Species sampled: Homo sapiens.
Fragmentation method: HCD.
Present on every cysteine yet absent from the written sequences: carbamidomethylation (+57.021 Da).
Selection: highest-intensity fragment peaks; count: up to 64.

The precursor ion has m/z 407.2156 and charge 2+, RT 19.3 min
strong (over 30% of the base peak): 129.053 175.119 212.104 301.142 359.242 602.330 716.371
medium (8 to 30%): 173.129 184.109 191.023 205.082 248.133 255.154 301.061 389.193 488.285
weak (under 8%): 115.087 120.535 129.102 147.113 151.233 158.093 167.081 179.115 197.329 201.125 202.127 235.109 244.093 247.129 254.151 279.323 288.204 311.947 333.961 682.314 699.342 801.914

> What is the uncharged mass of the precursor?
Evaluating 2 × (m/z − 1.00728) gives 812.417 Da.

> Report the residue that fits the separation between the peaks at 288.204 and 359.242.
Subtraction gives 71.038, which matches the residue mass of alanine (A) (71.037).

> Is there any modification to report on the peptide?
The answer is no.

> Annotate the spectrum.
175.12 y1 +R | 288.20 y2 +I | 359.24 y3 +A | 488.29 y4 +E | 602.33 y5 +N | 716.37 y6 +N | 212.10 b2 +PN | 158.09 y1-NH3 | 699.34 y6-NH3 | 184.11 a2 | 244.09 int NE

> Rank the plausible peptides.
1) PNNEAIR, very high

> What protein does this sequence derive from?
Putative PIP5K1A and PSMD4-like protein (PIPSL, A2A3N6), residues 832 to 838 (not unique: other genes encoding it, 1).

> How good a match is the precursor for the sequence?
We calculate m/z 407.2143, so the error is +3.2 ppm.

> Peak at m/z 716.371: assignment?
Peak at m/z 716.371, assigned y6: the last 6 residues (NNEAIR), charge 1+.